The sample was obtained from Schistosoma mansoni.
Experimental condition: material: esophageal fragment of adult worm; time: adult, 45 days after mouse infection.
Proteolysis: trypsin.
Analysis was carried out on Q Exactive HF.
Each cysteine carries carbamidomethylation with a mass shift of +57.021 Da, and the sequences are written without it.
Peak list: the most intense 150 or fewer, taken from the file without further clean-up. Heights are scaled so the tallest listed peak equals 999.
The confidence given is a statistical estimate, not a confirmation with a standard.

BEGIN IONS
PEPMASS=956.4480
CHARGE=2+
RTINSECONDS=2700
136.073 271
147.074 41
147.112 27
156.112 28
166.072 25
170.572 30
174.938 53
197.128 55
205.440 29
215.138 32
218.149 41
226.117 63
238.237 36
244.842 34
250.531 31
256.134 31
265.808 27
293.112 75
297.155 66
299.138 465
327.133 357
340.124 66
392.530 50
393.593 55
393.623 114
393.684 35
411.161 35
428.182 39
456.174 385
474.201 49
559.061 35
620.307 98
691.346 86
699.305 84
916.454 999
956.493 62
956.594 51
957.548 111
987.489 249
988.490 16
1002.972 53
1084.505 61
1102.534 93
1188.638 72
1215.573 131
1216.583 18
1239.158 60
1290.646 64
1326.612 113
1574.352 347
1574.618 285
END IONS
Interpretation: YYEIQNNAPQACELAK (0.99)
Elemental formula: C83H126N22O28S
Calculated mass: 1910.8833 Da
Matched intensity: 63%
Backbone bonds with an ion: 9 of 15
Protein match: 14-3-3 protein, putative (G4LUI7)
Residues: 188-203
Order not shown by the fragments: I4-Q5, P9-Q10, C12-L14
Peaks accounted for:
ion	m/z
y8	916.454
a2	299.138
b3	456.174
b2	327.133
imm(Y)	136.073
y9	987.489
y11	1215.573
y12-17	1326.612
y5	620.307
y6	691.346
int(YE)	293.112
int(APQ)	297.155
int(PQ)	226.117
y10-17	1084.505
int(ACEL)	474.201
y2	218.149
a3	428.182
y1	147.112
y11+i	1216.583
y9+i	988.490